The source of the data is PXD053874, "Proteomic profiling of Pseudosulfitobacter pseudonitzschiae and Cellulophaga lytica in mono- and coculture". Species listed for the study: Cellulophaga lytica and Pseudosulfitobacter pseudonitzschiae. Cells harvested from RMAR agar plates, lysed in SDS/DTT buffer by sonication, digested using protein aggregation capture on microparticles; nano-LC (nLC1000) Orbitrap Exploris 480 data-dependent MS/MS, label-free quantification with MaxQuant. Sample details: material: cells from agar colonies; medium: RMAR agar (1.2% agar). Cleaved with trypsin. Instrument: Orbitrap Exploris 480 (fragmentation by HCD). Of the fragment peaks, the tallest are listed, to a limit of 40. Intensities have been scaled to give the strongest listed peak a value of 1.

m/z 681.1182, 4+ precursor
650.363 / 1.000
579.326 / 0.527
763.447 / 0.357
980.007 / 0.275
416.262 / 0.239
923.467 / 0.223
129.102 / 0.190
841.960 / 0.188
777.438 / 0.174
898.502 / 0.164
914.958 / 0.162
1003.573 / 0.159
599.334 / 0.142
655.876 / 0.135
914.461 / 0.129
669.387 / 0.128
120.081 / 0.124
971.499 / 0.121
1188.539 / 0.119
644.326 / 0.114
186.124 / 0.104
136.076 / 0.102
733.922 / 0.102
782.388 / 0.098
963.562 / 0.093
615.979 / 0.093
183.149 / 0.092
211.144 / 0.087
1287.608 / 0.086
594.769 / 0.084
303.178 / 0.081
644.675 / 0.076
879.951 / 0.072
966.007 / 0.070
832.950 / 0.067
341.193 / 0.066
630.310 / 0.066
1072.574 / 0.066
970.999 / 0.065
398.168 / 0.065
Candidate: DNGKPFVEMKDREIVSLIAYLQR
Estimated probability: 90%
Elemental formula: C121H197N33O36S
Calculated monoisotopic mass: 2720.4320 Da
Intensity explained: 61%
Bonds covered: 7 of 22
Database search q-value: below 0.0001
Fragment annotation:
650.363	y5
579.326	y4
763.447	y6
980.007	b17++
416.262	y3
923.467	b16++
914.958	b16-NH3++
914.461	b16-H2O++
120.081	imm. F
971.499	b17-NH3++
186.124	int. GK
136.076	imm. Y
963.562	y8
615.979	b16+++
303.178	y2
879.951	b15++
970.999	b17-H2O++
398.168	b4-NH3
Probable second peptide in the scan: LGIHTEMFSDGVLPLIESGVITGEDKVVKHGK [z=5] - y3 341.193, b7 782.388, b11 1188.539, b12 1287.608